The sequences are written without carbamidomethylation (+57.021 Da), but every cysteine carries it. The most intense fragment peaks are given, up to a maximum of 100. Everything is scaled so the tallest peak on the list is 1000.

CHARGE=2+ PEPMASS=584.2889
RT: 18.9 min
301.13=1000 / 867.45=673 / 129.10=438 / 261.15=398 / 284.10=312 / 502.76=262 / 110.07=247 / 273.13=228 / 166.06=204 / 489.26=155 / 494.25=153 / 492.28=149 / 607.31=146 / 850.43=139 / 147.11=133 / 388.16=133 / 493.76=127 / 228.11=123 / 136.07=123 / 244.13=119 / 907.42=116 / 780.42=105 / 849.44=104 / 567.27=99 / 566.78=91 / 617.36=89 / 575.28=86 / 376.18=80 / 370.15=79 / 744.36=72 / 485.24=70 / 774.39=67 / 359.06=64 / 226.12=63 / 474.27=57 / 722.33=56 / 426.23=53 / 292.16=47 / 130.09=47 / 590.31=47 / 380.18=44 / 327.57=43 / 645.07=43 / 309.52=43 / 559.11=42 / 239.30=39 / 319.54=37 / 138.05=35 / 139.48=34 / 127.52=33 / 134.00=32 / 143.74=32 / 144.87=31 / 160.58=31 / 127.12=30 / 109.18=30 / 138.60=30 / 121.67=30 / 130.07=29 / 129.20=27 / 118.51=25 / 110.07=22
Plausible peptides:
#1 YHSYKLDNK - very strong
Precursor mass error: -7.5 ppm | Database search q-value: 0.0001 | Protein match: Polyphosphate kinase (ppk, A5FB84) | Protein's organism: Flavobacterium johnsoniae | Order not shown by the fragments: none
Fragment annotation: Imm-H = 110.07; y1-H2O = 129.10; y1-NH3 = 130.09; Imm-Y = 136.07; y1 = 147.11; y2-NH3 = 244.13; y2 = 261.15; a2 = 273.13; int(YK) = 292.16; b2 = 301.13; b3-H2O = 370.15; y3 = 376.18; b3 = 388.16; y4 = 489.26; int(SYKL) = 492.28; y8-H2O²⁺ = 493.76; y8²⁺ = 502.76; parent-H2O²⁺ = 575.28; y5 = 617.36; b6-H2O = 774.39; y6 = 780.42; y7-H2O = 849.44; y7-NH3 = 850.43; y7 = 867.45; b7 = 907.42

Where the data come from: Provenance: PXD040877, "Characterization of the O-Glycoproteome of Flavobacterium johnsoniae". Sample organism: Flavobacterium johnsoniae UW101. Sample details: strain: UW101; material: soluble fraction; extract: SDS-PAGE gel bands, trypsin digest. The sample was digested using trypsin. The mass spectrometer was Orbitrap Fusion Lumos.